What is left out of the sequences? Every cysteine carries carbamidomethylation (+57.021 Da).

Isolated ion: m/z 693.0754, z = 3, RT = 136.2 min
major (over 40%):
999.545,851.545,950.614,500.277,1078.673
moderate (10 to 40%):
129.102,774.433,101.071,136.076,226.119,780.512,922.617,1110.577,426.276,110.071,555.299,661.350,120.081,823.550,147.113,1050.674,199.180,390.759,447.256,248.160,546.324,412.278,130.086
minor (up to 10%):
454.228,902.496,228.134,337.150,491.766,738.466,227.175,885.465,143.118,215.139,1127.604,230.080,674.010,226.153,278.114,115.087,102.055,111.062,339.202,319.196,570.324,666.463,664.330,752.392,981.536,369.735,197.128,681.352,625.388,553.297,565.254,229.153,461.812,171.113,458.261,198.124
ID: LIVRALNAVQPQLDVQATK
P(correct): 99%
Modifications: none; Monoisotopic mass: 2076.2055 Da; Share of listed intensity explained: 80%; Bond coverage: 14 of 18; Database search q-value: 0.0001; Source protein: Lipoyl amidotransferase LIPT1, mitochondrial (LIPT1, Q9Y234); Organism: Homo sapiens; Neutral mass: 2076.204 Da; Residues the ladder does not order: V3-L6
Explained peaks:
y1 +K	147.113
y2 +T	248.160
y3 +A	319.196
y4 +Q	447.256
y5 +V	546.324
y6 +D	661.350
y7 +L	774.433
y8 +Q	902.496
y9 +P	999.545
y9^2	500.277
y10 +Q	1127.604
b2 +LI	227.175
b6	666.463
b7 +N	780.512
b7^2	390.759
b8 +A	851.545
b8^2	426.276
b9 +V	950.614
b10 +Q	1078.673
y1-H2O	129.102
y1-NH3	130.086
y8-NH3	885.465
y9-H2O	981.536
y9-NH3^2	491.766
y10-NH3	1110.577
y10-H2O^2	555.299
a2	199.180
a8	823.550
a9	922.617
a10	1050.674
int. AV-CO	143.118
int. AV	171.113
int. QP-CO	198.124
int. QP	226.119
int. LN	228.134
int. PQL	339.202
int. PQLD	454.228
int. PQLDV	553.297
int. PQLDVQ	681.352
immonium Q	101.071

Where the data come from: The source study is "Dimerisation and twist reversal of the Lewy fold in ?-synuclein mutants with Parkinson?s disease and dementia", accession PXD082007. The sample is from Homo sapiens. Sample conditions: material: brain; extract: sarkosyl-insoluble fraction; method: label-free LC-MS/MS, Q Exactive Plus. Proteins were digested with trypsin. Fragmentation: HCD.